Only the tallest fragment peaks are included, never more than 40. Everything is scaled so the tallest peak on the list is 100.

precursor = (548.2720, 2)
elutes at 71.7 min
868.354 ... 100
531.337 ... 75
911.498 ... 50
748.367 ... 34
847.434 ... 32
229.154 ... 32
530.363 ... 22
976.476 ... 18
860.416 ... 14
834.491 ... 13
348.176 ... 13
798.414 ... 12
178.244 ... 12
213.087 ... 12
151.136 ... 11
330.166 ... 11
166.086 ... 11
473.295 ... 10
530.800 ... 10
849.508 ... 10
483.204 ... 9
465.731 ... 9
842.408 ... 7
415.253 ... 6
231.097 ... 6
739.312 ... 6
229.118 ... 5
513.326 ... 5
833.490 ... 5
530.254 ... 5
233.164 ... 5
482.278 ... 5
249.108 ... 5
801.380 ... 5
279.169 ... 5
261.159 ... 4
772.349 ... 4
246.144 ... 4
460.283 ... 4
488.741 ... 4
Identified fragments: {"y2+": 249.108, "y3+": 348.176, "b6+": 748.367, "b7+": 847.434, "b8+": 976.476, "y2-H2O+": 231.097, "y3-H2O+": 330.166}
ID: FPNEFIVET - good
Mods: none
Chemical formula: C52H74N10O16
Intensity explained: 19%
Protein: Integral membrane protein 2A (ITM2A, O43736)
Measured neutral mass: 1094.529 Da
Residues whose order the peaks leave open: F1-I6

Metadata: The sample is from Homo sapiens. Immunopeptidome study searching for HLA class I ligands derived from upstream open reading frames (uORFs) in malignant and benign tissues to find tumor-associated antigens. This deposit holds only benign CD34-enriched hematopoietic progenitor cells from five donors, each measured in 3 to 5 technical replicate injections. Sample conditions: material: CD34-enriched hematopoietic progenitor cells from mobilized blood; clinical group: benign (no hematological malignancy); extract: HLA class I peptides (W6/32 immunoaffinity); method: nano-LC-MS/MS, Orbitrap Fusion Lumos, CID, positive. Protease digestion: not performed. Fragmentation by CID.